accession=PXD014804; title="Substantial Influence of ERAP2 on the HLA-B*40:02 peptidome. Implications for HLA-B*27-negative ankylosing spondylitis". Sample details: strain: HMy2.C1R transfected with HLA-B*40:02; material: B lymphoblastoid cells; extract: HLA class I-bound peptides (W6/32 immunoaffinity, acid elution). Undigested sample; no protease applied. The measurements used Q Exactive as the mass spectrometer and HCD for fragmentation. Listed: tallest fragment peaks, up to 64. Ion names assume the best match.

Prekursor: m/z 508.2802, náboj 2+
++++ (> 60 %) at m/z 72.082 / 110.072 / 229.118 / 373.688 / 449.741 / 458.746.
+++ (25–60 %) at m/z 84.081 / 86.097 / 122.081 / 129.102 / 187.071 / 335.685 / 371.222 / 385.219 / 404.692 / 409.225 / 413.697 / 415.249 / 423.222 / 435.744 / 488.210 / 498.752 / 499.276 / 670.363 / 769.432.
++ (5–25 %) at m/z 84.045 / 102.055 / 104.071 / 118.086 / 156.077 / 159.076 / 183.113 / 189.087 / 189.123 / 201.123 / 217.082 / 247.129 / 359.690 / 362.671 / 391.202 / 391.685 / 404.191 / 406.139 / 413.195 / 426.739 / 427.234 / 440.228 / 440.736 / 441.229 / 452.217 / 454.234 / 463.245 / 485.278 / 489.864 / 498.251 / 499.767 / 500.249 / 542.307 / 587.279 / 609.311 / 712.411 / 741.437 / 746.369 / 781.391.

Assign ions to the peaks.
y1 +V: 118.09
y2 +E: 247.13
y7^2: 415.25
b2 +GE: 187.07
b5 +ARK: 542.31
b6 +Q: 670.36
b6^2: 335.69
b7 +V: 769.43
b7^2: 385.22
b8^2 +E: 449.74
y2-H2O: 229.12
b8-H2O^2: 440.74
b8-NH3^2: 441.23
a2: 159.08
a7: 741.44
precursor-H2O^2: 499.28
precursor-NH3^2: 499.77
imm V: 72.08
imm E-H2O: 84.05
imm K-NH3: 84.08
imm E: 102.06

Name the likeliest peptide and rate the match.
GEARKQVEV
Confidence: 99%

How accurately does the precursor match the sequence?
Calculation gives m/z 508.2802, hence an error of 0.0 ppm.